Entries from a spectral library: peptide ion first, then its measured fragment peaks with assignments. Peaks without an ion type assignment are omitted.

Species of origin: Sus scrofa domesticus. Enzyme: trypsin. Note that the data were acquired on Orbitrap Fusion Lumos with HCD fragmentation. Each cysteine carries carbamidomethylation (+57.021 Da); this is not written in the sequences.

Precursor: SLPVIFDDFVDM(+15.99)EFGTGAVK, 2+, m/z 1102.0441
173.129 270 a2
298.177 692 b3
310.214 999 internal-LPV
369.251 222 a4
374.241 287 y4
379.236 261 b4-H2O
397.246 619 b4
457.281 184 y5-H2O
532.311 752 y6
572.310 267 internal-PVIFD
679.383 279 y7
955.457 277 y9
1001.983 217 y18^2
1006.482 524 y10-CH4SO
1070.486 707 y10
1169.549 288 y11
1316.625 269 y12
1629.754 872 y15-CH4SO
1693.749 889 y15
1742.824 296 y16-CH4SO
Match probability: 0.98